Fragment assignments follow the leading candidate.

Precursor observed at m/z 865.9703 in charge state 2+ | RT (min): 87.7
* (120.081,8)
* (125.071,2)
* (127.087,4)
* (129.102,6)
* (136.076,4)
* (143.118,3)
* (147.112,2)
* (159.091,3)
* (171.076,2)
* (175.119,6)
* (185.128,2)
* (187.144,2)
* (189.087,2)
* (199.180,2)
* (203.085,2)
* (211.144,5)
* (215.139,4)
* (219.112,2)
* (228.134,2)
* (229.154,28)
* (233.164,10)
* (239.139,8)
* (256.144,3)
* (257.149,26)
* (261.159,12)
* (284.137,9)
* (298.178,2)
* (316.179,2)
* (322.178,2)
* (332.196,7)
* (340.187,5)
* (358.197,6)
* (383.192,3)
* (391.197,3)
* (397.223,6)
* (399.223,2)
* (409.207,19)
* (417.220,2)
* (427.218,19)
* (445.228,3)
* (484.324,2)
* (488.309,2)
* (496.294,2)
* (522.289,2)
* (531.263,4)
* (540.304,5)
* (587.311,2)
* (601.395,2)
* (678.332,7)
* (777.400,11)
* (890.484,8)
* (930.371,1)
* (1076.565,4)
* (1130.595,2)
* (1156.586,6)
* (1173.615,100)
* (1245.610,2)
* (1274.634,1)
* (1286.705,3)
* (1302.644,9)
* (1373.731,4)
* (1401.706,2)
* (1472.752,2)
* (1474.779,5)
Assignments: 1173.615 y9 | 229.154 a2 | 257.149 b2 | 427.218 b4-H2O | 777.400 y6 | 284.137 int PW | 120.081 F immonium | 239.139 b2-H2O | 890.484 y7 | 678.332 y5 | 358.197 b3 | 175.119 y1 | 397.223 int IPW | 1156.586 y9-NH3 | 211.144 int IP | 340.187 b3-H2O | 1474.779 y12 | 540.304 b5-H2O | 215.139 int IT | 1373.731 y11 | 1076.565 y8 | 531.263 y4 | 445.228 b4 | 256.144 int PW-CO | 1286.705 y10 | 159.091 W immonium | 496.294 int PWIV | 298.178 int SIP | 187.144 int IT-CO | 399.223 int TSIP | 171.076 int TS-H2O | 587.311 y9(2+) | 189.087 int TS | 417.220 y3
Putative peptide: [Acetyl]-TITSIPWIVFNNQR
Assignment confidence: probable
Mods: acetylation on the N-terminus; Monoisotopic mass: 1729.9152 Da; Share of listed intensity explained: 73%; Cleavages seen: 11 of 13; Species: Dreissena polymorpha; Observed mass: 1729.926 Da

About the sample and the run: Origin (species): Dreissena polymorpha. Enzymatic digestion was performed using trypsin. Instrument of acquisition: Q Exactive.